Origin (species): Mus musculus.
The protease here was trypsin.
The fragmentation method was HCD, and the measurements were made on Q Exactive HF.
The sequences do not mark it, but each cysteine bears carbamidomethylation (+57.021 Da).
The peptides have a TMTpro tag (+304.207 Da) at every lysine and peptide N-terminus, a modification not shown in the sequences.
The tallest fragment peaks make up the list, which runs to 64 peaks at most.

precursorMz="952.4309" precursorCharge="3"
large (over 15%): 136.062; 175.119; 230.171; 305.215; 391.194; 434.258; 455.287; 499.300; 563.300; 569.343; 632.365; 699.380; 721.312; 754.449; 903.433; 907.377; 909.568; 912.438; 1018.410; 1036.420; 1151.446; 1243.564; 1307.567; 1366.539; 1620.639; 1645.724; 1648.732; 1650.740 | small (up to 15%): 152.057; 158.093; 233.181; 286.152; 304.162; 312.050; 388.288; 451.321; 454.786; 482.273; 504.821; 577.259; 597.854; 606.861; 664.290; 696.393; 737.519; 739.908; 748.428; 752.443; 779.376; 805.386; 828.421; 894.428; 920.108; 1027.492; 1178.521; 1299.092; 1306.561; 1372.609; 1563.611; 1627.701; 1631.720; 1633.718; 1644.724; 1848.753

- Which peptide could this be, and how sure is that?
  {"KGDVEGS[Phospho]QSQDEGEGSGESER": "very high"}

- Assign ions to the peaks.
  455.287 b3^2; 1036.420 y10; 175.119 y1; 721.312 y7; 907.377 y9; 391.194 y3; 1018.410 y10-18; 305.215 whole tag; 569.343 b5^2; 909.568 b3; 1151.446 y11; 1366.539 y13; 1620.639 y16-98; 632.365 b7-98^2; 1848.753 y18-98; 664.290 y6; 696.393 b8-98^2; 577.259 y5; 158.093 y1-17; 286.152 y2-18; 739.908 b9-98^2; 597.854 b6^2; 737.519 b1; 504.821 b4^2; 1563.611 y15-98; 304.162 y2

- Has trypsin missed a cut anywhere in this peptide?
  missed=1; after K1.